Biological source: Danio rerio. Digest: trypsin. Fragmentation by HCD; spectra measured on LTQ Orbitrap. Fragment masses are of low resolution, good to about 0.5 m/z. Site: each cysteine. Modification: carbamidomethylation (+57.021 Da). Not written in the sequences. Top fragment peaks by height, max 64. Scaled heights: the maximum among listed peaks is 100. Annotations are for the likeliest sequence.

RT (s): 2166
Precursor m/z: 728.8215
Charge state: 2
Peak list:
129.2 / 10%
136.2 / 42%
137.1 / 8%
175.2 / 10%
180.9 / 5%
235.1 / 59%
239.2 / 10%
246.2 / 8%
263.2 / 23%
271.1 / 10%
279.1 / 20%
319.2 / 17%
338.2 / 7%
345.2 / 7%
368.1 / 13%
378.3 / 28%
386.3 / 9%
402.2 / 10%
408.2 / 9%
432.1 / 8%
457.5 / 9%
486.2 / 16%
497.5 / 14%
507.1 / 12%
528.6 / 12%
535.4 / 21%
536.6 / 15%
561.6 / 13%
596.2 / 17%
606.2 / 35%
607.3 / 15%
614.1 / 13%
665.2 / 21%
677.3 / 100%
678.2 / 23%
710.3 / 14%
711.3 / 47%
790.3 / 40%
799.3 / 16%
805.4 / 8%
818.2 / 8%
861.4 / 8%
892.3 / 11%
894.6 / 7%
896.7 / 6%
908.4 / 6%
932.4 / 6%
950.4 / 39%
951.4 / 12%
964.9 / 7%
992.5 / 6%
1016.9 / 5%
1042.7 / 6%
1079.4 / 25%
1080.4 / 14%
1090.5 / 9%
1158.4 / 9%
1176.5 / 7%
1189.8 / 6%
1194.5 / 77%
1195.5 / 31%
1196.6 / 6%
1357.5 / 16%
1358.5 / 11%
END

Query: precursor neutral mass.
1455.628 Da, found by subtracting 1.00728 from the m/z and multiplying the difference by 2.

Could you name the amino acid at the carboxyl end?
Arginine [R].

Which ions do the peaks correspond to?
175.2 y1 | 319.2 y3 | 535.4 y5 | 606.2 y6 | 677.3 y7 | 790.3 y8 | 950.4 y9 | 1079.4 y10 | 1194.5 y11 | 1357.5 y12 | 263.2 b2 | 507.1 b4 | 932.4 y9-H2O | 1176.5 y11-H2O | 235.1 a2 | 136.2 Y immonium | 607.3 y6 isotope | 678.2 y7 isotope | 951.4 y9 isotope | 1080.4 y10 isotope | 1358.5 y12 isotope

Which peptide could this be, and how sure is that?
VYDECIAASEGSR
Match confidence: 0.99

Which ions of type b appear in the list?
b2 and b4.

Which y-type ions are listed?
y1, y3, y5, y6, y7, y8, y9, y10, y11 and y12.

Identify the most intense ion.
The peak at m/z 677.3 comes from y7, that is, the last 7 residues (AASEGSR), charge 1+.

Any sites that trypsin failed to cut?
None were missed.